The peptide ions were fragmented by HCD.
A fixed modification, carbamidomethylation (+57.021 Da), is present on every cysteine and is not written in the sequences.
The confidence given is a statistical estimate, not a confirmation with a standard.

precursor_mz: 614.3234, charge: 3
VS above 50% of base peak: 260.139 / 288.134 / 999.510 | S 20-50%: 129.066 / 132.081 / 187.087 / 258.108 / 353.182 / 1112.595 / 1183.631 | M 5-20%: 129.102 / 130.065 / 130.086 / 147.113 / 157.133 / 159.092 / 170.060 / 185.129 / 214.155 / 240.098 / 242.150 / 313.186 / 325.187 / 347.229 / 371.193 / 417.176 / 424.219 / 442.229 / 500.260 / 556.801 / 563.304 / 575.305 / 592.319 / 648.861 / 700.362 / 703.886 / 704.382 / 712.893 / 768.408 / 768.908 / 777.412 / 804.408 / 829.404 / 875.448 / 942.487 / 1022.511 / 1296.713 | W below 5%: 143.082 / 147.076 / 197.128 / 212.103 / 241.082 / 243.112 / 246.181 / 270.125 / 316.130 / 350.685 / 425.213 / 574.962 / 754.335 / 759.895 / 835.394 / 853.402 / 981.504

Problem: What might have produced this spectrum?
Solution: TWEQLALGLEHSETVK
Reliability: near certain, 99%
Other candidates: none

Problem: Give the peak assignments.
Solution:
y1-18 129.10
y1-17 130.09
y1 147.11
LA-28 internal 157.13
immonium W 159.09
LA internal 185.13
QL-28 internal 214.16
EQ-18 internal 240.10
QL internal 242.15
y2 246.18
EQ internal 258.11
a2 260.14
b2-18 270.13
b2 288.13
QLA internal 313.19
WE internal 316.13
y3 347.23
y6^2+ 350.69
EQL-18 internal 353.18
EQL internal 371.19
b3 417.18
EQLA internal 442.23
y9^2+ 500.26
y10^2+ 556.80
y5 563.30
y11^2+ 592.32
y12^2+ 648.86
y6 700.36
y13-18^2+ 703.89
y13-17^2+ 704.38
y13^2+ 712.89
y14-18^2+ 768.41
y14-18^2+ isotope 768.91
y14^2+ 777.41
y7 829.40
y8 942.49
y9-18 981.50
y9 999.51
y10 1112.60
y11 1183.63
y12 1296.71

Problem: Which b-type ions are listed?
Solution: b2 and b3.

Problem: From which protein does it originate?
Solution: Thioredoxin domain-containing protein 5 (TXNDC5, Q8NBS9), residues 226 to 241.